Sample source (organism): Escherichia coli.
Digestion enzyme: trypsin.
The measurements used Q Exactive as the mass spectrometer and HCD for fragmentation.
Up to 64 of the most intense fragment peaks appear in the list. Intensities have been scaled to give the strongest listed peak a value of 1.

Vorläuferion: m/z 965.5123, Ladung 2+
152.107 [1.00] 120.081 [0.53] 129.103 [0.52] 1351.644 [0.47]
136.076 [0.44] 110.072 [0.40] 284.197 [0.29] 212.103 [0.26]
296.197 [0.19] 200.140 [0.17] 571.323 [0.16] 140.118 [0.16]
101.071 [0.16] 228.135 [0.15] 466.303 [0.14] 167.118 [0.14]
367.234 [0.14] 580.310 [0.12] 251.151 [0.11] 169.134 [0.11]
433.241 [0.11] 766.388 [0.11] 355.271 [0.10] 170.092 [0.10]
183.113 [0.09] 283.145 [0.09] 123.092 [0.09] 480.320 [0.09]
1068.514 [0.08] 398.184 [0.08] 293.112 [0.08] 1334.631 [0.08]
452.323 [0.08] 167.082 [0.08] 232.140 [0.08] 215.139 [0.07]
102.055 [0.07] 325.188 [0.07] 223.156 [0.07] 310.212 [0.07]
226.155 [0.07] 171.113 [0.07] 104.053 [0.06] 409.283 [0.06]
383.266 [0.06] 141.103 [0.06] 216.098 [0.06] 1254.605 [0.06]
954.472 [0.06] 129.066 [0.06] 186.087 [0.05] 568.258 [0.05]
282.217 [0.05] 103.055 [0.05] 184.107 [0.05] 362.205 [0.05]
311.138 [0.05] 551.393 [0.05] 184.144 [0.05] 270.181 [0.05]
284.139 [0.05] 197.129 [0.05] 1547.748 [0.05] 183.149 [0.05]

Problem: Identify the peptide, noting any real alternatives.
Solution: LGIVK(+68.03)PWNSTWFANTK, 99%

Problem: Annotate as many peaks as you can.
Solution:
362.205: y3
433.241: y4
580.310: y5
766.388: y6
954.472: y8
1068.514: y9
1254.605: y10
1351.644: y11
171.113: b2
284.197: b3
383.266: b4
129.103: y1-H2O
1334.631: y11-NH3
355.271: a4
270.181: internal GIV
398.184: internal PWN
409.283: internal IVK(+68.03)
466.303: internal GIVK(+68.03)
120.081: Imm-F

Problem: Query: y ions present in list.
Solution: y3, y4, y5, y6, y8, y9, y10 and y11.

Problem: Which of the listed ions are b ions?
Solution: b2, b3 and b4.

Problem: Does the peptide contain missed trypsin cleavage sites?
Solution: No site was missed.

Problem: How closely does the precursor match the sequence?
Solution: We calculate m/z 965.5147, so the error is -2.5 ppm.